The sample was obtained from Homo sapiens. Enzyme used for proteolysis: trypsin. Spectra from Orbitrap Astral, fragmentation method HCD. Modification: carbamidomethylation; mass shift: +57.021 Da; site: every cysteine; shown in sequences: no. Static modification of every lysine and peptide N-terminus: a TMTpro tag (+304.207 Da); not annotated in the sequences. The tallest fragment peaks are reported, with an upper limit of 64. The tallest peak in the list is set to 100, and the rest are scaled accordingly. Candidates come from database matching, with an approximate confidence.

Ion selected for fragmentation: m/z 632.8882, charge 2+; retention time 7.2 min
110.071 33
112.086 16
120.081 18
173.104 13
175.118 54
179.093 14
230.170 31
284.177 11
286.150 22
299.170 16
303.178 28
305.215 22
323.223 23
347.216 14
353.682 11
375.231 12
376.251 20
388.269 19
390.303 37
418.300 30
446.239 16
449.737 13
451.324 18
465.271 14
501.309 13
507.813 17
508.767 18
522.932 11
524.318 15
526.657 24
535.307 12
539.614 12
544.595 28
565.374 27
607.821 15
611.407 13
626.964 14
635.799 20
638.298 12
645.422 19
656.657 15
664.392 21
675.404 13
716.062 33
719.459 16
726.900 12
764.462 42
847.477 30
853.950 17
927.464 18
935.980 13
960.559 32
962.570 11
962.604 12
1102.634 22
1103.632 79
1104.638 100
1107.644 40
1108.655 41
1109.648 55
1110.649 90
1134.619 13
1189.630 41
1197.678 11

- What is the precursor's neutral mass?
  The m/z less the proton mass (1.00728), all multiplied by 2, is 1263.762 Da.

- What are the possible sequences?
  IFQAVVQR
Match probability: 0.95

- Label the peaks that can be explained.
  112.086 is imm. R-NH3, 120.081 is imm. F, 175.118 is y1+, 286.150 is y2-NH3+, 299.170 is int(QAV), 303.178 is y2+, 305.215 is intact tag, 390.303 is a1+, 418.300 is b1+, 446.239 is int(FQAV), 501.309 is y4+, 565.374 is b2+, 675.404 is b3-H2O+, 764.462 is b4+, 847.477 is y7+, 962.604 is b6+

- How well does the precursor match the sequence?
  The calculated value is m/z 632.8885, and the resulting error is -0.4 ppm.

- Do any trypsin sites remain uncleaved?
  Zero.